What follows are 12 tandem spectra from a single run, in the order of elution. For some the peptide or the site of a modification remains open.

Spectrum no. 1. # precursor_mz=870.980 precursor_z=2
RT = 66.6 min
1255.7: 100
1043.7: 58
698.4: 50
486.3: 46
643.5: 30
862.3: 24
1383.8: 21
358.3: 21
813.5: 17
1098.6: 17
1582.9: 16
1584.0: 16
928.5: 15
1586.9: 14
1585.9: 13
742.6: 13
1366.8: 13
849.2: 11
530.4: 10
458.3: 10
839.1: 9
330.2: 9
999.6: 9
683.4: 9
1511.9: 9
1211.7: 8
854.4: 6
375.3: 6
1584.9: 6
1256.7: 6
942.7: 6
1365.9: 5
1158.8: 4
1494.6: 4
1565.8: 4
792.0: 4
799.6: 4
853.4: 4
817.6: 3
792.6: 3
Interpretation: (+229.16)-QQPDTEAVLN(-17.03)GK(+229.16) (confidence 75%)
Assignments: 1255.7 is y10; 1043.7 is y8; 698.4 is b4; 486.3 is b2; 643.5 is y4; 862.3 is parent-H2O 2+; 1383.8 is y11; 358.3 is b1; 813.5 is y6; 1098.6 is b8; 928.5 is b6; 742.6 is y5; 1366.8 is y11-NH3; 530.4 is y3; 458.3 is a2; 330.2 is a1; 999.6 is b7; 1211.7 is b9; 1256.7 is y10 M+1; 942.7 is y7; 1158.8 is y9; 799.6 is b5

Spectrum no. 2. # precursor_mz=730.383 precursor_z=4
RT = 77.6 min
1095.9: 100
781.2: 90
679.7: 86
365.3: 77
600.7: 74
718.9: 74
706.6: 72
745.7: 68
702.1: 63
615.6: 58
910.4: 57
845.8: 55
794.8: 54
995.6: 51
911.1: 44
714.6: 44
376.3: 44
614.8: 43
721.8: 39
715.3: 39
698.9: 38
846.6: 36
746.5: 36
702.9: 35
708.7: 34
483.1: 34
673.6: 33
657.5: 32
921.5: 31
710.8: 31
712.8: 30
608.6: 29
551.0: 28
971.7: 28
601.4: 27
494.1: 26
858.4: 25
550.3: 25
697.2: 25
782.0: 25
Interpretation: (+229.16)-REVDSIGLEEASGMHLPERPAAAPR picked at isotope +1 (confidence 25%); or (+229.16)-R(+0.98)EVDSIGLEEASGMHLPERPAAAPR (confidence 10%)
Assignments under the best match: 781.2 is y15 2+; 365.3 is b4 2+; 745.7 is y14 2+; 702.1 is y13 2+; 910.4 is y17 2+; 845.8 is y16 2+; 673.6 is y12 2+; 494.1 is b7 2+; 550.3 is b8 2+

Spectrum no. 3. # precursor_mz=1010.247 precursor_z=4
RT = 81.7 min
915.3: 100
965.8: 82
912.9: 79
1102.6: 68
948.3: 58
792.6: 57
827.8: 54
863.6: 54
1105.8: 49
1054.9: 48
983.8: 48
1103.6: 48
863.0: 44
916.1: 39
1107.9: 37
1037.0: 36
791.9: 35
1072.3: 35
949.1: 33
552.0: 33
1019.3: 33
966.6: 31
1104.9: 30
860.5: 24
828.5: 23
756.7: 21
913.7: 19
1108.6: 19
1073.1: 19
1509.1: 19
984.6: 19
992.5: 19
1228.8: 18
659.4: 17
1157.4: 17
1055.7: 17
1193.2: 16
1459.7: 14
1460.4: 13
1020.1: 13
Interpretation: unidentified

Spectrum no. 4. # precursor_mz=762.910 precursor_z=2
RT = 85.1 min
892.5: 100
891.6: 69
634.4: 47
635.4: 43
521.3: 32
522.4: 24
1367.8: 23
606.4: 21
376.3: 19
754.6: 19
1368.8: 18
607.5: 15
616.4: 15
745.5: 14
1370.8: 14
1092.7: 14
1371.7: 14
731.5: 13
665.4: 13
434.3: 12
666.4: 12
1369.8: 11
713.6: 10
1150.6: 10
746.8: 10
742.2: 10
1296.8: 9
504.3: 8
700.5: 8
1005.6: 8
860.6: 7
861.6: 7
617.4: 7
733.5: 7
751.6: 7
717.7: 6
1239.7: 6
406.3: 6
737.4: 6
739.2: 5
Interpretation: (+229.16)-GFSIPEC(+57.02)Q(+0.98)K(+229.16) (confidence 98%)
Formula: C62[13C]8H111N13[15N]2O20S
Assignments: 891.6 is y5; 634.4 is b4; 521.3 is b3; 606.4 is a4; 376.3 is y1; 616.4 is b4-H2O; 731.5 is b5; 665.4 is y3; 434.3 is b2; 713.6 is b5-H2O; 504.3 is b3-NH3; 860.6 is b6; 406.3 is a2

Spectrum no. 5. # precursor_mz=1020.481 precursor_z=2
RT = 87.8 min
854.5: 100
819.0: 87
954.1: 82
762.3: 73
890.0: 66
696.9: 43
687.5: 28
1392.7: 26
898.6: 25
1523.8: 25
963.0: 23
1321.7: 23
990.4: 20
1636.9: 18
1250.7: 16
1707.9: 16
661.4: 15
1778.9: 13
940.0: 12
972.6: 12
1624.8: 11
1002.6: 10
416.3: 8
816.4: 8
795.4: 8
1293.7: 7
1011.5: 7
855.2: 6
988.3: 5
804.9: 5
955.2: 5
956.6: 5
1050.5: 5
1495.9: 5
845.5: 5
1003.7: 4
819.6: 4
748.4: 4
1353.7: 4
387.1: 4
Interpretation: (+229.16)-ADRDESSPYAAMLAAQD (confidence 99%)
Formula: C82[13C]4H135N22[15N]O32S
Assignments: 854.5 is b14 2+; 819.0 is b13 2+; 954.1 is b16 2+; 762.3 is b12 2+; 890.0 is b15 2+; 696.9 is b11 2+; 687.5 is b4; 1392.7 is b11; 1523.8 is b12; 1321.7 is b10; 990.4 is b7; 1636.9 is b13; 1250.7 is b9; 1707.9 is b14; 661.4 is b10 2+; 1778.9 is b15; 972.6 is b7-H2O; 1624.8 is y15; 416.3 is b2; 816.4 is b5; 1293.7 is a10; 1011.5 is parent-H2O 2+; 1050.5 is y10; 1495.9 is a12; 845.5 is b14-H2O 2+; 1353.7 is y13

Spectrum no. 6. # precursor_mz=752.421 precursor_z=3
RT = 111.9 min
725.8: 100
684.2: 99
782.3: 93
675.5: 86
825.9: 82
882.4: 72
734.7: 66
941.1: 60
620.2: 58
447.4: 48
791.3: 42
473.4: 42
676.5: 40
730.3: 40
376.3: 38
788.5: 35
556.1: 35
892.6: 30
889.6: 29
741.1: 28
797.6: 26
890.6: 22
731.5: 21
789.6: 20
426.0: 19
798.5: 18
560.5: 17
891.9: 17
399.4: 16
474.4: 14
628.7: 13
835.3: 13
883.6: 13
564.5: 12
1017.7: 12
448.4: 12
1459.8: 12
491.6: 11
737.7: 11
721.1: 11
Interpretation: (+229.16)-VAIHEAMEQQTIS(+27.99)IAK(+229.16) (confidence 90%)
Formula: C93[13C]8H169N23[15N]2O30S
Assignments: 684.2 is b10 2+; 675.5 is y4; 734.7 is b11 2+; 620.2 is b9 2+; 447.4 is y2; 791.3 is b12 2+; 676.5 is y4 M+1; 376.3 is y1; 788.5 is y5; 556.1 is b8 2+; 889.6 is y6; 789.6 is y5 M+1; 426.0 is b6 2+; 560.5 is y3; 564.5 is y8-H2O 2+; 1017.7 is y7; 448.4 is y2 M+1; 1459.8 is y11-NH3; 491.6 is b7 2+

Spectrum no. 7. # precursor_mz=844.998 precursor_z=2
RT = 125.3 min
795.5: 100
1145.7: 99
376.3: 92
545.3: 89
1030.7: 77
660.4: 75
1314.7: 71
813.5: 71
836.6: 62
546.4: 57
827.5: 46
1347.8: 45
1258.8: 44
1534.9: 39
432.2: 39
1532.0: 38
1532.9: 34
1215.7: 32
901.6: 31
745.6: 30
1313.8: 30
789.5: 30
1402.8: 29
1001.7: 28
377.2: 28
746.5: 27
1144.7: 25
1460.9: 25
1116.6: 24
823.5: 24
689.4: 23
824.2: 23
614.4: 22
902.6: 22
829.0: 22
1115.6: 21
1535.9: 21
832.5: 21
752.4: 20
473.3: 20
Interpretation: no confident match

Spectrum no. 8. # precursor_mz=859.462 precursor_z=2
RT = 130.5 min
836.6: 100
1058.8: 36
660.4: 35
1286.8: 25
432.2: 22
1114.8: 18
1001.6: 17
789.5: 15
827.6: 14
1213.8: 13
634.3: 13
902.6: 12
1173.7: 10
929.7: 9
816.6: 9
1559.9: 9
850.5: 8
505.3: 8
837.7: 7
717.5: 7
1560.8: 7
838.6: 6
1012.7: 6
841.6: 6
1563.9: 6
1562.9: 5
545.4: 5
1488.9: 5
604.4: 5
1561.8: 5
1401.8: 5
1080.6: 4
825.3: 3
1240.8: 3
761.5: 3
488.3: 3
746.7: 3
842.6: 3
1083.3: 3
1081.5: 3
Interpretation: (+229.16)-SDIDEIVLVGGS(+27.99)TR (confidence 55%); or (+229.16)-SDIDEIVLVGGST(+27.99)R (confidence 30%)
Assignments under the best match: 1058.8 is y10; 660.4 is b4; 1286.8 is y12; 432.2 is b2; 1114.8 is b8; 1001.6 is b7; 789.5 is b5; 1213.8 is b9; 902.6 is b6; 1173.7 is y11; 929.7 is y9; 816.6 is y8; 850.5 is parent-H2O 2+; 505.3 is y5; 717.5 is y7; 545.4 is b3; 604.4 is y6; 1401.8 is y13; 761.5 is a5; 488.3 is y5-NH3

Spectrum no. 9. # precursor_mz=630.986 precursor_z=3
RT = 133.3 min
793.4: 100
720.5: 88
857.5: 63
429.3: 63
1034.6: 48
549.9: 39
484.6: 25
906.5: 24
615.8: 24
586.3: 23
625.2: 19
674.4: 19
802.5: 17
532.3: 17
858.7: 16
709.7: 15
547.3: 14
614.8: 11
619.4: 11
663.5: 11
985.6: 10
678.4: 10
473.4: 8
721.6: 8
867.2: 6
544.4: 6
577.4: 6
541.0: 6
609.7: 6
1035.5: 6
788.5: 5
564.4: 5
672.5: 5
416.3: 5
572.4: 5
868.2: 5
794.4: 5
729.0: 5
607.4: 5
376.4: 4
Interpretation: (+229.16)-GEMMDLQHGS(+27.99)LFLR (confidence 85%)
Formula: C79[13C]4H132N21[15N]O24S2
Assignments: 793.4 is b5; 720.5 is y6; 857.5 is y7; 429.3 is y7 2+; 1034.6 is b7; 549.9 is y9 2+; 906.5 is b6; 586.3 is b8 2+; 625.2 is parent-H2O 3+; 802.5 is b12 2+; 858.7 is y7 M+1; 547.3 is b3; 614.8 is b9 2+; 663.5 is y5; 985.6 is y8; 678.4 is b4; 721.6 is y6 M+1; 577.4 is b8-H2O 2+; 541.0 is y9-H2O 2+; 1035.5 is b7 M+1; 672.5 is b10 2+; 416.3 is b2; 794.4 is b5 M+1; 729.0 is b11 2+; 607.4 is y10 2+

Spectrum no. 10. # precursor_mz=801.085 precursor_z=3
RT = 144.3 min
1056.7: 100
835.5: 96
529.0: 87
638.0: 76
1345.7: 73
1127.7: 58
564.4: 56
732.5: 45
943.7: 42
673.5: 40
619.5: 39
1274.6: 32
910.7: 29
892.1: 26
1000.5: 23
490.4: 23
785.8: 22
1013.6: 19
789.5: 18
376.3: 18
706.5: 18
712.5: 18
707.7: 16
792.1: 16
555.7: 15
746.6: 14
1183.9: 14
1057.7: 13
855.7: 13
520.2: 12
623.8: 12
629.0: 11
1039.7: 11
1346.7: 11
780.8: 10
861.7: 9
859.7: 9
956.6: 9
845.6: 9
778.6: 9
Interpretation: (+229.16)-D(-18.01)ATNVGDEGGFAPNILENK(+229.16) (confidence 40%); or (+229.16)-DAT(-18.01)NVGDEGGFAPNILENK(+229.16) (confidence 30%); or (+229.16)-DATNVGD(-18.01)EGGFAPNILENK(+229.16) (confidence 10%)
Assignments under the best match: 1056.7 is y7; 835.5 is b15 2+; 529.0 is y7 2+; 638.0 is y9 2+ or b11 2+; 1345.7 is b12; 1127.7 is y8 or b10; 564.4 is b10 2+; 732.5 is y4; 673.5 is b12 2+; 619.5 is y3; 1274.6 is b11; 892.1 is b16 2+; 490.4 is y2; 1013.6 is b8 or b18 2+; 376.3 is y1; 712.5 is b5; 1057.7 is y7 M+1; 629.0 is b11-H2O 2+ or y9-H2O 2+; 1039.7 is y7-NH3; 1346.7 is b12 M+1; 956.6 is b17 2+; 845.6 is y5

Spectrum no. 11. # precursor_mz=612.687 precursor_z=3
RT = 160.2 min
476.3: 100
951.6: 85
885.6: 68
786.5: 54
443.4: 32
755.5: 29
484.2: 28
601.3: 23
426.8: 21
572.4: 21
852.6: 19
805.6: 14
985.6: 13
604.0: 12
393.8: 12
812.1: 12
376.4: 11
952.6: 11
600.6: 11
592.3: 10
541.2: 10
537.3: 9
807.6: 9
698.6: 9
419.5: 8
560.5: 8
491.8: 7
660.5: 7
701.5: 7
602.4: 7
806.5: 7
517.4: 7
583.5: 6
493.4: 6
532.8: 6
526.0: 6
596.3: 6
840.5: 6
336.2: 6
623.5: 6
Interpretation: (+229.16)-TGAIVDVPVGE(-18.01)ELLGR (confidence 15%); or (+229.16)-TGAIVDVPVGEE(-18.01)LLGR (confidence 15%)
Assignments under the best match: 476.3 is y9 2+; 951.6 is y9; 885.6 is b7; 786.5 is b6; 443.4 is b7 2+; 755.5 is y7; 572.4 is b4; 393.8 is b6 2+; 952.6 is y9 M+1; 698.6 is y6; 583.5 is y11 2+; 526.0 is y10 2+

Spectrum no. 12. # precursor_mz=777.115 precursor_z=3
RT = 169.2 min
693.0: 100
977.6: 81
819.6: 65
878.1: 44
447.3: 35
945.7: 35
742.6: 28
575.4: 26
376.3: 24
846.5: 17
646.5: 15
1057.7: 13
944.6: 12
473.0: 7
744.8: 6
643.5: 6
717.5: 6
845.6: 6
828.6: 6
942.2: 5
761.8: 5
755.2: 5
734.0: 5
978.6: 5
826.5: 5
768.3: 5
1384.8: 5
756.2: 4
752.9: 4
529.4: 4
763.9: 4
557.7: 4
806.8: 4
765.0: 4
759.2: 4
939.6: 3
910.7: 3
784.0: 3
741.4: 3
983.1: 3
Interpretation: (+229.16)-YPNLQVIGGNVVT(+27.99)AAQAK(+229.16) (confidence 90%)
Formula: C99[13C]8H175N25[15N]2O30
Assignments: 693.0 is b11 2+; 977.6 is b17 2+; 878.1 is b15 2+; 447.3 is y2; 945.7 is y7; 742.6 is b12 2+; 575.4 is y3; 376.3 is y1; 846.5 is y6; 646.5 is y4; 1057.7 is b7; 944.6 is b6; 643.5 is b10 2+; 845.6 is b5; 942.2 is b16 2+; 1384.8 is b11

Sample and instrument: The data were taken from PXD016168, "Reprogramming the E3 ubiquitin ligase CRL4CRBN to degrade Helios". Derived from Homo sapiens. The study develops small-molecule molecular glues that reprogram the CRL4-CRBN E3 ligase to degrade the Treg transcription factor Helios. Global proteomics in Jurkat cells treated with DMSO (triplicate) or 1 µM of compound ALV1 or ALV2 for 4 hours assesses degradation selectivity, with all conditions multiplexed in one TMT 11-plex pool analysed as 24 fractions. Sample conditions: run type: fraction series; strain: Jurkat; material: cells; health: T-cell acute lymphoblastic leukemia cell line; time: 4 hours; tmt channels: vehicle (DMSO) x3, ALV1 1 µM, ALV2 1 µM; fraction: 17. The protease here was trypsin. Fragmentation was carried out by CID, with Orbitrap Fusion Lumos as the instrument. Expect fragment mass errors of up to 0.5 m/z.